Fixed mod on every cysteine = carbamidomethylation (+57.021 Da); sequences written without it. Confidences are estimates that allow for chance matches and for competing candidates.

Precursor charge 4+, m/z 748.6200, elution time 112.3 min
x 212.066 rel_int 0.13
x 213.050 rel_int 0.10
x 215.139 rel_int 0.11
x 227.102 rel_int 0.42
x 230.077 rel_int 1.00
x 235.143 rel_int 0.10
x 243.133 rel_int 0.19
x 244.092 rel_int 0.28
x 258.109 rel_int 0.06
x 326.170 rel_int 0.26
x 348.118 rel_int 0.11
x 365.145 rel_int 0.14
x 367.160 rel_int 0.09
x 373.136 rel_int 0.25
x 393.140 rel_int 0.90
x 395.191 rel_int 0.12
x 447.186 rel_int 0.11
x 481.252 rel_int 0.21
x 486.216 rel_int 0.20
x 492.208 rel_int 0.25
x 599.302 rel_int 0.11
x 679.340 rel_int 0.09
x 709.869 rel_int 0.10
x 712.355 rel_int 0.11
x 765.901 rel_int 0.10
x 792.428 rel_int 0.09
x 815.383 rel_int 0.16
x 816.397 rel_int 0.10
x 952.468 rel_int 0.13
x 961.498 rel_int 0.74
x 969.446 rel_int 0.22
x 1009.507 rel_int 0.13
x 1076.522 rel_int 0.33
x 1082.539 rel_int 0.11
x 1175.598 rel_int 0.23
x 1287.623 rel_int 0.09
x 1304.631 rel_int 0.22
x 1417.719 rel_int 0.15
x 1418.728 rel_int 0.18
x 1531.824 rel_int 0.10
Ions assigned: 961.498 is y8+, 481.252 is y8++, 1076.522 is y9+, 1175.598 is y10+, 1304.631 is y11+, 1417.719 is y12+, 765.901 is y13++, 230.077 is b2+, 393.140 is b3+, 492.208 is b4+, 1287.623 is y11-NH3+, 212.066 is b2-H2O+, 213.050 is b2-NH3+, 365.145 is a3+, 215.139 is internal EI-CO, 227.102 is internal PE, 243.133 is internal EI, 244.092 is internal DQ, 258.109 is internal QE, 326.170 is internal VPE, 373.136 is internal DQE, 486.216 is internal LDQE, 1418.728 is y12+ isotope
ID: DNYVPEVSALDQEIIEVDPDTKEMLK isolated at M+1, 85%
Modifications: none | Bond coverage: 9 of 25 | Precursor neutral mass: 2990.451 Da (M+1 peak) | Order not fixed by the main ion series: D1-N2, P5-E13, P19-K26

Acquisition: The sample was obtained from Homo sapiens. Enzymatic digestion was performed using trypsin. Frag. method: HCD.